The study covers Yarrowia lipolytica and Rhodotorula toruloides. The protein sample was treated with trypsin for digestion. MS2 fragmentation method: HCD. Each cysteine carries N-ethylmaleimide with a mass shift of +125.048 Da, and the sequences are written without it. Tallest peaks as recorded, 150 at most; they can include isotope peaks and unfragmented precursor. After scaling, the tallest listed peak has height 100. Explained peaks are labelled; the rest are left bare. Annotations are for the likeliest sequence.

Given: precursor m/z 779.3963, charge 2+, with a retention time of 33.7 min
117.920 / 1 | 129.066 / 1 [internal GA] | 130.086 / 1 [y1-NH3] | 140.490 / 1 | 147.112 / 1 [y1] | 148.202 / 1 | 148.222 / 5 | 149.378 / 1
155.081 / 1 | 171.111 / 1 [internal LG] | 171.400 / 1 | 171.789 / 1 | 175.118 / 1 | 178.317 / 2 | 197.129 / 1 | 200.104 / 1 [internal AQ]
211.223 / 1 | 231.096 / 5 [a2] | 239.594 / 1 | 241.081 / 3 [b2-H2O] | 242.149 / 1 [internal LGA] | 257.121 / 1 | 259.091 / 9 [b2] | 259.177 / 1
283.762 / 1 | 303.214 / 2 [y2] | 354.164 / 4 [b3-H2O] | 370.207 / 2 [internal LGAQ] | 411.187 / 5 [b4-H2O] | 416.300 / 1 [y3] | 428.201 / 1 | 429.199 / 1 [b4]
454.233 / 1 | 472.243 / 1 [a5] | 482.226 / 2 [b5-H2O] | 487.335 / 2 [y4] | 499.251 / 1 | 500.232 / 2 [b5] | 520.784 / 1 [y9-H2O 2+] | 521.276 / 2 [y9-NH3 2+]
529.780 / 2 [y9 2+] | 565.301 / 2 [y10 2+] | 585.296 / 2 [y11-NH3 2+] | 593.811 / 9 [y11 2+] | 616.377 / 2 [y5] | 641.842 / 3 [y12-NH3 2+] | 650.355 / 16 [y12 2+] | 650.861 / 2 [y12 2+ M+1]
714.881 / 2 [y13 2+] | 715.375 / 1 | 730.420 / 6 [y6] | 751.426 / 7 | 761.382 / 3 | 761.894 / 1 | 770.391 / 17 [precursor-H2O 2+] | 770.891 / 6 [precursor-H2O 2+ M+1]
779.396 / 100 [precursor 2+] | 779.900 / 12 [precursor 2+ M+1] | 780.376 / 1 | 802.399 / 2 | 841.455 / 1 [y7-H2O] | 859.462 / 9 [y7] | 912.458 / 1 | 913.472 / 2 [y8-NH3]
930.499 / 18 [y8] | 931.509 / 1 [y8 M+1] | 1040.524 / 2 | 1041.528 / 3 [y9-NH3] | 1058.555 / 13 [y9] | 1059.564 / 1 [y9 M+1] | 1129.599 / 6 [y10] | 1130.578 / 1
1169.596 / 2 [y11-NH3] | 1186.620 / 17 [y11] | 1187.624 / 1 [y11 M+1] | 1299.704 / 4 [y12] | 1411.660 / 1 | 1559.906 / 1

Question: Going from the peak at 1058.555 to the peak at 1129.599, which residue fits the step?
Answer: The match is alanine (A): gap 71.044, residue mass 71.037.

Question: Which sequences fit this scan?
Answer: EELGAQAENEALRK
Confidence: 0.99

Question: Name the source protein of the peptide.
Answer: Glucose-6-phosphate isomerase (FGENESH: predicted gene_10.249, A0A0K3CQR7, Rhodotorula toruloides), residues 471 to 484 (not unique: other genes encoding it, 3).

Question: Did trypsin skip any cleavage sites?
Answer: Yes; the enzyme missed 1, after R13.

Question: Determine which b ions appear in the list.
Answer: b2, b4 and b5.